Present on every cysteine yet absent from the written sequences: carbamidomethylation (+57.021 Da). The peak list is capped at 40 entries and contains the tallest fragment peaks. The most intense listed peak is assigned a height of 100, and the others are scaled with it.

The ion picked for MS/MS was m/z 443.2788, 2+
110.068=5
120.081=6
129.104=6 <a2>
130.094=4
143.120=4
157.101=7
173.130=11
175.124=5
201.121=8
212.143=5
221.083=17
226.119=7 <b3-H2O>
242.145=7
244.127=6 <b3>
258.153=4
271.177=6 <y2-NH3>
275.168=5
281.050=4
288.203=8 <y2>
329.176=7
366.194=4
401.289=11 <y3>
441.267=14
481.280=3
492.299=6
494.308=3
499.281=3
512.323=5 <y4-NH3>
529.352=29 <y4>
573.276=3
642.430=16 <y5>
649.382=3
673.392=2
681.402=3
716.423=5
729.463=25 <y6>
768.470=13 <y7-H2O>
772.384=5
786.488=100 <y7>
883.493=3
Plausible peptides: {"VGSLQILR": "99%"}
Molecular formula: C39H72N12O11
Mass error: -1.5 ppm
Intensity explained: 59%
Cleavages seen: 6 of 7
Protein: Maestro heat like repeat family member 1 (MROH1, A0A5F9DF50)
Observed mass: 884.543 Da

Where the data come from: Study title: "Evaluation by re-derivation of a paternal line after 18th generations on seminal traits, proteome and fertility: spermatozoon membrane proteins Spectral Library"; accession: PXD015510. Organism: Oryctolagus cuniculus cuniculus. Recorded for this sample: strain: paternal line R; material: spermatozoa. Proteins were subjected to digestion with trypsin. The mass spectrometer used for acquisition was TripleTOF 5600.